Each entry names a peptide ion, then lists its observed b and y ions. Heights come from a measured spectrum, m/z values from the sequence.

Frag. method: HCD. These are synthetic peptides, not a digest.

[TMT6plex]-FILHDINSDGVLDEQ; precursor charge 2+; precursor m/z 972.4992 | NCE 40
- 147.076|27 y1
- 276.119|2 y2
- 377.239|59 b1
- 490.323|82 b2
- 541.813|25 b7++
- 585.329|7 b8++
- 603.407|100 b3
- 642.843|14 b9++
- 671.354|14 b10++
- 740.466|16 b4
- 855.493|41 b5
- 968.577|5 b6
- 1082.620|2 b7

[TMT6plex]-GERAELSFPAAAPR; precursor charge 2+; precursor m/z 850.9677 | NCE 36
- 175.119|63 y1
- 272.172|50 y2
- 287.192|7 b1
- 343.209|13 y3
- 414.246|10 y4
- 416.234|10 b2
- 560.303|27 b8++
- 572.335|17 b3
- 582.336|20 y6
- 608.830|27 b9++
- 643.354|57 y12++
- 644.348|87 b10++
- 679.867|100 b11++
- 715.385|70 b12++
- 729.404|13 y7
- 763.912|13 b13++
- 772.415|43 b5
- 816.436|13 y8
- 929.520|33 y9
- 972.531|17 b7
- 1058.563|20 y10
- 1119.600|23 b8
- 1129.600|43 y11
- 1287.689|10 b10
- 1358.727|23 b11
- 1429.764|37 b12

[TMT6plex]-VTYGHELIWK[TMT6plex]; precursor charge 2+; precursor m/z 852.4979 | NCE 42
- 329.239|88 b1
- 376.276|100 y1
- 394.219|21 b5++
- 430.286|56 b2
- 458.740|18 b6++
- 562.355|79 y2
- 593.350|20 b3
- 650.371|65 b4
- 675.439|30 y3
- 787.430|30 b5
- 788.523|16 y4
- 916.473|52 b6
- 1029.557|30 b7
- 1142.641|9 b8

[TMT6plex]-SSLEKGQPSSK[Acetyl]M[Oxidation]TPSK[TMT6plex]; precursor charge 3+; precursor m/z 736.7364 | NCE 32
- 280.684|8 y3++
- 331.208|2 y4++
- 376.276|18 y1
- 387.732|3 b5++
- 404.725|1 y5++
- 463.308|11 y2
- 480.272|3 b7++
- 489.778|5 y6++
- 528.798|2 b8++
- 560.361|100 y3
- 572.314|2 b9++
- 625.337|37 y9++
- 661.408|36 y4
- 700.883|5 b11++
- 774.456|9 b5
- 808.444|19 y5
- 824.924|3 b13++
- 831.477|7 b6
- 959.536|54 b7
- 978.549|3 y6
- 1065.581|5 y7
- 1143.621|6 b9
- 1230.653|5 b10
- 1249.666|8 y9
- 1400.758|2 b11